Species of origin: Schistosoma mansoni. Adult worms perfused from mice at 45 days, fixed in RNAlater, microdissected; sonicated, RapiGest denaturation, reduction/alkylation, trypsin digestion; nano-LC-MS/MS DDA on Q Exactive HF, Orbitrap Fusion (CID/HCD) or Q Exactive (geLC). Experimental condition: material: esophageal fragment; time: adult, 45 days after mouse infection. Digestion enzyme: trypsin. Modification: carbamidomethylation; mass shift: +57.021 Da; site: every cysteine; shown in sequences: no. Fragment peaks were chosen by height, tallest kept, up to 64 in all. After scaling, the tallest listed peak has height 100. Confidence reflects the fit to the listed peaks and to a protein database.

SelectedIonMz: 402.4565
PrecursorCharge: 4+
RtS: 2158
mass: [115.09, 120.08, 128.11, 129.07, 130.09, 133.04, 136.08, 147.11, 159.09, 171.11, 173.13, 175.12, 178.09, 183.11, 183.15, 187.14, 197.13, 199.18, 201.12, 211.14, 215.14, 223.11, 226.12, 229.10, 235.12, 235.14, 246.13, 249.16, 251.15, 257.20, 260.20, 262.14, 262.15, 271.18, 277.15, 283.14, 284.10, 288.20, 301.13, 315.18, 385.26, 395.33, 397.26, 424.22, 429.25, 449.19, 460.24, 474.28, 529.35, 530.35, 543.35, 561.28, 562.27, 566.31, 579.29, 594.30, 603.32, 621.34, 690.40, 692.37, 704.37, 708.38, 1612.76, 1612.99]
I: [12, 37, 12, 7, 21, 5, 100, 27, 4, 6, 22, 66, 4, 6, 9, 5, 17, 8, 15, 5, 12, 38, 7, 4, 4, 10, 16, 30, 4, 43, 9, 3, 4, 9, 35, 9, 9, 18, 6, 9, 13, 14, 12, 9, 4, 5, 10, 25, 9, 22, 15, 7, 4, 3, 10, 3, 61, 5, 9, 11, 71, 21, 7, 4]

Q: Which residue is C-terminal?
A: That is lysine (K).

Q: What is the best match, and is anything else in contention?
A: IYFPQSYSSHHLK
Est. probability: 99%

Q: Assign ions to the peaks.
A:
- Imm-F, 120.08
- y1-17, 130.09
- Imm-Y, 136.08
- y1, 147.11
- a2, 249.16
- y2, 260.20
- b2, 277.15
- y3, 397.26
- b3, 424.22
- int(SSHH), 449.19
- y5, 621.34
- y6, 708.38

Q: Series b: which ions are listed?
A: b2 and b3.

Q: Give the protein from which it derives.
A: Uncharacterized protein (A0A5K4EAW1), residues 829 to 841; it is shared, with other genes numbering 1.